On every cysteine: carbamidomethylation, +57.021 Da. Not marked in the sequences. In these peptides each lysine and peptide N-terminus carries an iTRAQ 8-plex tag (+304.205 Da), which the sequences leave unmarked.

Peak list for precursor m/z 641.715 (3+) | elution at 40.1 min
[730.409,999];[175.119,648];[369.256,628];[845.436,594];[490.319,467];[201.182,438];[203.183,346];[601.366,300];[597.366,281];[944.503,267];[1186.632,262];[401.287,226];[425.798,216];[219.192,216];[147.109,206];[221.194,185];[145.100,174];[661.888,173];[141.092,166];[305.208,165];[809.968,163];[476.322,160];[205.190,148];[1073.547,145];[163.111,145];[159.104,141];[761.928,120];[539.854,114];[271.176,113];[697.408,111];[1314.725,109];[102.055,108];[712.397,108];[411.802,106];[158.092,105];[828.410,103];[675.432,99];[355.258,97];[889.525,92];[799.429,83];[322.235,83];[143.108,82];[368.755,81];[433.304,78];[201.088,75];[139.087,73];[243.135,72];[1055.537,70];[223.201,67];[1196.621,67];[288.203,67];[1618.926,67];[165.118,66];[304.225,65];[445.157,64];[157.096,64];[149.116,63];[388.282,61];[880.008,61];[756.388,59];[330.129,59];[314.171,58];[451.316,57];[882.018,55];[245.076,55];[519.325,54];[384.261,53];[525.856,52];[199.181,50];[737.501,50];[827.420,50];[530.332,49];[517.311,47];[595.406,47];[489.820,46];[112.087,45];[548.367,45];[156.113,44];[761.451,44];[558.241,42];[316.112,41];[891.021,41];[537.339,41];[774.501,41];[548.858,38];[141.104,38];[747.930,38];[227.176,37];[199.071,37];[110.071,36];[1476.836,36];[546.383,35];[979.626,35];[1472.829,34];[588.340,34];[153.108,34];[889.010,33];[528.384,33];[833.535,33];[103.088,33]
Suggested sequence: KLEVN[+0.9840]EAELLR (near certain)
PTMs: deamidation on N5; Chemical formula: C71[13C]14H147N21[15N]2O26; Calculated monoisotopic mass: 1922.1298 Da; Precursor neutral mass: 1922.123 Da
Fragment assignments: 102.055 immonium E, 112.087 immonium R-NH3, 158.092 y1-NH3, 175.119 y1, 199.181 internal LL-CO, 201.088 internal EA, 227.176 internal LL, 243.135 internal LE, 245.076 internal N[+0.9840]E, 271.176 y2-NH3, 288.203 y2, 314.171 internal AEL, 316.112 internal N[+0.9840]EA, 330.129 internal EAE, 369.256 b1(2+), 384.261 y3-NH3, 401.287 y3, 425.798 b2(2+), 445.157 internal N[+0.9840]EAE, 490.319 b3(2+), 530.332 y4, 539.854 b4(2+), 597.366 b5(2+), 601.366 y5, 661.888 b6(2+), 697.408 b7(2+), 712.397 y6-H2O, 730.409 y6, 737.501 b1, 761.928 b8(2+), 809.968 b9-NH3(2+), 827.420 y7-H2O, 828.410 y7-NH3, 845.436 y7, 944.503 y8, 979.626 b3, 1055.537 y9-H2O, 1073.547 y9, 1186.632 y10, 1618.926 b9-NH3

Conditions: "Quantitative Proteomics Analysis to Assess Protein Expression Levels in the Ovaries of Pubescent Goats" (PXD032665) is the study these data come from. The sample under study is from Capra hircus. Recorded for this sample: strain: Anhui white goat; material: ovary; itraq mix: prepubertal and pubertal ovaries. The proteins underwent trypsin digestion. Acquisition was done on Q Exactive HF.